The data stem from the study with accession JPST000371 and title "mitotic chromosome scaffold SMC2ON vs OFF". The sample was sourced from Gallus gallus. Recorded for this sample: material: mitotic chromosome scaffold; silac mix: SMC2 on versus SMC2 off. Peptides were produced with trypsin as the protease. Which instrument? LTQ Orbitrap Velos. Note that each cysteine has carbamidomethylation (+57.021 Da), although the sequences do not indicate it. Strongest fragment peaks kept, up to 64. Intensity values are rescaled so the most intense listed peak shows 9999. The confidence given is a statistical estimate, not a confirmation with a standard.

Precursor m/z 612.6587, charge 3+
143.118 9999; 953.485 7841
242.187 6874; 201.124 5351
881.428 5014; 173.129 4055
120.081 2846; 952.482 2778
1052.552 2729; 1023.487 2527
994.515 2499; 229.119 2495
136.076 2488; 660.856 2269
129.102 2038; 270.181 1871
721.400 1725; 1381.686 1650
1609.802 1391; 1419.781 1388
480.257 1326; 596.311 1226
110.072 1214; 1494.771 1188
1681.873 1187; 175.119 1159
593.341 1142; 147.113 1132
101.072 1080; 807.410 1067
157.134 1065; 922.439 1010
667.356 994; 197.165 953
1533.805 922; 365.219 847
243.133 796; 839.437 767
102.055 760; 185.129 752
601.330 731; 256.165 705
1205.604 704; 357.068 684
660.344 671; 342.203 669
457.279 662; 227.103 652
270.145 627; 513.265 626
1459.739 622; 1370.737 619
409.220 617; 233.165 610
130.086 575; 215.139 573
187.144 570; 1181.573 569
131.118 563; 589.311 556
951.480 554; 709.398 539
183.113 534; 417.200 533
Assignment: SSLEVPEINSIQINHR, fairly high, 90%
PTMs: none | Elemental formula: C78H130N24O27 | Calculated monoisotopic mass: 1834.9537 Da | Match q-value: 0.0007 | Source protein: THO complex 6 (LOC121108727, A0A8V0XD98) | Position in protein: 128-143 | Protein's organism: Gallus gallus | Residues whose order the peaks leave open: S1-E4, P6-I11, Q12-H15
Assigned peaks:
ion	m/z
y11++	660.856
y12	1419.781
immonium H	110.072
y1	175.119
immonium Q	101.072
y5	667.356
immonium E	102.055
b3-H2O	270.145
b9-H2O	951.480
b4	417.200